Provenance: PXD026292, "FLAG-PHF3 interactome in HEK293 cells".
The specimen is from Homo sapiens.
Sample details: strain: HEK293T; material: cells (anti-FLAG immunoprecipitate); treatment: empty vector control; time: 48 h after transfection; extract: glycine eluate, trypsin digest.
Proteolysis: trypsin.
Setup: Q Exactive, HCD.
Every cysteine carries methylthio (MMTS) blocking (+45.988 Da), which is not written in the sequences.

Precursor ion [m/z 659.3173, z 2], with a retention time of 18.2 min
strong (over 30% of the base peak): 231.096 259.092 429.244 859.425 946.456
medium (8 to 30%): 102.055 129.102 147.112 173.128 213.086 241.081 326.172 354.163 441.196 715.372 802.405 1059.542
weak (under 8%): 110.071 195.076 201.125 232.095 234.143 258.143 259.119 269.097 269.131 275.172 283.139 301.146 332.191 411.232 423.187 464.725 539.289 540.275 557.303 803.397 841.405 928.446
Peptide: EEISGSGTQPGGAK (almost certain)
PTMs: none
Mass error: -0.6 ppm
Explained intensity: 86%
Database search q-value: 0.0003
Organism: Homo sapiens
Observed mass: 1316.620 Da
Marked peaks: 429.244 (y5), 259.092 (b2), 946.456 (y11), 859.425 (y10), 231.096 (a2), 241.081 (b2-H2O), 715.372 (y8), 802.405 (y9), 1059.542 (y12), 102.055 (a1), 129.102 (y1-H2O), 354.163 (b3-H2O), 147.112 (y1), 441.196 (b4-H2O), 928.446 (y11-H2O), 201.125 (y2-NH3), 557.303 (y6), 283.139 (internal QPG), 464.725 (y11-H2O(2+)), 332.191 (y4), 540.275 (y6-NH3), 258.143 (y3-NH3), 275.172 (y3)